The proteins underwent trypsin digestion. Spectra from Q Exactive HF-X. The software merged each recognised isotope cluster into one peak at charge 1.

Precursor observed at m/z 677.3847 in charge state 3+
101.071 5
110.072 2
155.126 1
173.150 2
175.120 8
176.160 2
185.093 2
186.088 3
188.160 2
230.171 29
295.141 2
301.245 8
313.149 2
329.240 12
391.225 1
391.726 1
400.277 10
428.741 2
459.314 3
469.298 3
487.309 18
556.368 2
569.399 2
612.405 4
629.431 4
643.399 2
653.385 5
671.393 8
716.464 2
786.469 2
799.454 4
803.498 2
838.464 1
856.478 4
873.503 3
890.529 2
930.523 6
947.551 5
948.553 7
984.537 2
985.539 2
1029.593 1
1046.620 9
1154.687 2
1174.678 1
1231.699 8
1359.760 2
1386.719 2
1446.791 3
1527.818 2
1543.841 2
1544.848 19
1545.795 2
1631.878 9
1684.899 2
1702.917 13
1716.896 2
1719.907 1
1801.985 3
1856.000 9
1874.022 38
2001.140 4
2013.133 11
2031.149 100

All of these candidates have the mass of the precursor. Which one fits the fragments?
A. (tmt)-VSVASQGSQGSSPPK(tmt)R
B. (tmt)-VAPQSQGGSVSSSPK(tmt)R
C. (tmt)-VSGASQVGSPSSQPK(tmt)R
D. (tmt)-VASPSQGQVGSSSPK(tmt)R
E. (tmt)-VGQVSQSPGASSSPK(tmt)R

It's D: (tmt)-VASPSQGQVGSSSPK(tmt)R. Matched ions (b and y): 4 for A, 8 for B, 4 for C, 19 for D and 7 for E.

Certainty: 0.99
Fragment annotation: 101.071 (Imm-Q) | 175.120 (y1+) | 230.171 (intact tag) | 295.141 (int. PSQ-H2O) | 301.245 (a1+) | 313.149 (int. PSQ) | 329.240 (b1+) | 400.277 (b2+) | 459.314 (a3+) | 469.298 (b3-H2O+) | 487.309 (b3+) | 612.405 (y3-NH3+) | 629.431 (y3+) | 643.399 (a5+) | 653.385 (b5-H2O+) | 671.393 (b5+) | 716.464 (y4+) | 786.469 (y5-NH3+) | 799.454 (b6+) | 803.498 (y5+) | 838.464 (b7-H2O+) | 856.478 (b7+) | 873.503 (y6-NH3+) | 890.529 (y6+) | 930.523 (y7-NH3+) | 947.551 (y7+) | 984.537 (b8+) | 985.539 (b8+ M+1) | 1029.593 (y8-NH3+) | 1046.620 (y8+) | 1174.678 (y9+) | 1231.699 (y10+) | 1359.760 (y11+) | 1446.791 (y12+) | 1543.841 (y13+) | 1684.899 (y15-NH3+)